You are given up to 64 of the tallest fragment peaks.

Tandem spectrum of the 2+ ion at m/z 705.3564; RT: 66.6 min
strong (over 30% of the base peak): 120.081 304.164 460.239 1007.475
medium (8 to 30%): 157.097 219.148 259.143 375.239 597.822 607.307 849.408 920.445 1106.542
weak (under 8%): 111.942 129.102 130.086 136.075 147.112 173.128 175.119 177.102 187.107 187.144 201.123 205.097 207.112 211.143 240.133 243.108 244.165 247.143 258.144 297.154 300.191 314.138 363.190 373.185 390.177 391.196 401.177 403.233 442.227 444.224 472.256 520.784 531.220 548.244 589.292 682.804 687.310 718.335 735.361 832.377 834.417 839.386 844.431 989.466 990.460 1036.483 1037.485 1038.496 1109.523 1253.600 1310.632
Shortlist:
#1 VGFVSANQFPSEK (confident)
PTMs: none; Elemental formula: C64H96N16O20; Precursor mass error: -0.3 ppm; Explained intensity: 82%; Bonds covered: 11 of 12; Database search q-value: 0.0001
Assigned peaks:
y1: 147.112
y3: 363.190
y4: 460.239
y5: 607.307
y6: 735.361
y7: 849.408
y8: 920.445
y9: 1007.475
y10: 1106.542
y12: 1310.632
b2: 157.097
b3: 304.164
b4: 403.233
y1-17: 130.086
y2-18: 258.144
y4-18: 442.227
y5-18: 589.292
y6-17: 718.335
y7-17: 832.377
y9-18: 989.466
b5-18: 472.256
a2: 129.102
a4: 375.239
int(GF-28): 177.102
int(VS): 187.107
int(GF): 205.097
int(FV-28): 219.148
int(NQ): 243.108
int(FV): 247.143
int(QFP): 373.185
int(NQF): 390.177
int(GFVS): 391.196
int(SANQ): 401.177
imm F: 120.081

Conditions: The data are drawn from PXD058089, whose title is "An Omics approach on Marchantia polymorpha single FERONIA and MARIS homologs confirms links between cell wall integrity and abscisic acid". Origin (species): Marchantia polymorpha. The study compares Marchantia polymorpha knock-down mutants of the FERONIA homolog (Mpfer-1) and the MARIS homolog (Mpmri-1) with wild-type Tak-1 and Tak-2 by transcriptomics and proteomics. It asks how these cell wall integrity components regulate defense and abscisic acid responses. The proteins underwent trypsin digestion. Fragmentation: HCD; instrument: Q Exactive Plus.